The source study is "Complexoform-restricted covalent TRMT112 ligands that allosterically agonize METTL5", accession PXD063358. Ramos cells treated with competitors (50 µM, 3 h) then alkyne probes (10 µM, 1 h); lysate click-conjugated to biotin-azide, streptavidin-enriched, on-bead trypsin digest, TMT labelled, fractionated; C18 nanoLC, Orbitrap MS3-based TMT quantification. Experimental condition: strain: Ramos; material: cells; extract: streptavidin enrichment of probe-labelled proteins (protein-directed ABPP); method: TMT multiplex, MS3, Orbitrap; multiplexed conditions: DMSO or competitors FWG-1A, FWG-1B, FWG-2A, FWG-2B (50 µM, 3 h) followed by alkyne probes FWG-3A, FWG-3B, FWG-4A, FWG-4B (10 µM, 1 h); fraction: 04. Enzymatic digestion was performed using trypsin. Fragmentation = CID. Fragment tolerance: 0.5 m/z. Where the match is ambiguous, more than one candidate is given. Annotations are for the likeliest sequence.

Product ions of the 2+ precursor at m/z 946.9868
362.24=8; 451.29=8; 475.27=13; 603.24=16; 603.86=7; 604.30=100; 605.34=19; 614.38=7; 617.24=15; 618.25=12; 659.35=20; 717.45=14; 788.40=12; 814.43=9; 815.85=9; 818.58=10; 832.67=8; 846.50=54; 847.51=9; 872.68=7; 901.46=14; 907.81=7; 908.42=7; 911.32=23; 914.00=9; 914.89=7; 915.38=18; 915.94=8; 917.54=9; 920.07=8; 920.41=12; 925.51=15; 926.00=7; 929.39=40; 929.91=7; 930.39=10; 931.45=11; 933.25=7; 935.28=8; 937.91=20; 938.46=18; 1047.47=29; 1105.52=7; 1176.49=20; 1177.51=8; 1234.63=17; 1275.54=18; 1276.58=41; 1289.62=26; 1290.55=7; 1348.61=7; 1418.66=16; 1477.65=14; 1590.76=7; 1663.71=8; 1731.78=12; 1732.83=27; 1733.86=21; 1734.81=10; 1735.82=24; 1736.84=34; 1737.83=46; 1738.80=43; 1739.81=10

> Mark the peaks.
y5 = 659.35; y6 +E = 788.40; y8 +VC[Carbamidomethyl] = 1047.47; y9 +E = 1176.49; y10 +L = 1289.62; y11 +E = 1418.66; b1 +[TMTpro]-G = 362.24; b2 +L = 475.27; b3 +E = 604.30; b4 +L = 717.45; b5 +E = 846.50; b7 +VC[Carbamidomethyl] = 1105.52; b8 +E = 1234.63; b9 +N = 1348.61; b10 +E = 1477.65; b11 +L = 1590.76; y7-NH3 = 931.45; a5 = 818.58; a6 = 917.54; parent-H2O(2+) = 937.91; b3 13C = 605.34; b5 13C = 847.51; y9 13C = 1177.51; y10 13C = 1290.55

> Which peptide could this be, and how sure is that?
[TMTpro]-GLELEVC[Carbamidomethyl]ENELQR (0.99)

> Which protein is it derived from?
Leucine zipper putative tumor suppressor 1 (LZTS1, Q9Y250), residues 444 to 456.

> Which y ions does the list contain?
y5, y6, y8, y9, y10 and y11.